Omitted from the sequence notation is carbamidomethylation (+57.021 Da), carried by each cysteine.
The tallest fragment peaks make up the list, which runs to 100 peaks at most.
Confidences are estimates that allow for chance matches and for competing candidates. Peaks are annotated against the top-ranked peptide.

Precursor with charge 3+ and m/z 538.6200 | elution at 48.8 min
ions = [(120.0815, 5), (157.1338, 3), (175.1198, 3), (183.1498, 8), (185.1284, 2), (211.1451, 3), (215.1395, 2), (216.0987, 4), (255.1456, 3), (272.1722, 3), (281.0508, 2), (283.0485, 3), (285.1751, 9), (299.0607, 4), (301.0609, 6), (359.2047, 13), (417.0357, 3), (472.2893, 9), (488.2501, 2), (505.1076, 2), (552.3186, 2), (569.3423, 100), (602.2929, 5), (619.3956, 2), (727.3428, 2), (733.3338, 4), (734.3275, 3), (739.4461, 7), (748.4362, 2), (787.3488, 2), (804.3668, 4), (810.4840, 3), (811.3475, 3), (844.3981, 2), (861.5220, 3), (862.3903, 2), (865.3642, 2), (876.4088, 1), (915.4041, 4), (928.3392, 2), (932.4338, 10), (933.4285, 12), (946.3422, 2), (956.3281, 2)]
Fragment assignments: 175.1198 [y1+]; 183.1498 [LP-CO internal]; 211.1451 [LP internal]; 255.1456 [y2-NH3+]; 272.1722 [y2+]; 285.1751 [y5++]; 359.2047 [y3+]; 472.2893 [y4+]; 488.2501 [PVYQ internal]; 552.3186 [y5-NH3+]; 569.3423 [y5+]; 602.2929 [b5+]; 733.3338 [b6+]; 739.4461 [y7+]; 787.3488 [b7-NH3+]; 804.3668 [b7+]; 810.4840 [y8+]; 915.4041 [b9-NH3+]; 932.4338 [b9+]
Likeliest peptide: NPVYQMAAGLPLSPR
Estimated probability: 99%
Alternative assignments: none
Mods: none
Mass error: -0.9 ppm
Backbone bonds with an ion: 10 of 14
Protein match: Disabled homolog 2-interacting protein (DAB2IP, Q5VWQ8)
Residues: 830-844
Protein's organism: Homo sapiens
Precursor neutral mass: 1612.838 Da

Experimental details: The sample was sourced from Homo sapiens. Method used for fragmentation: HCD.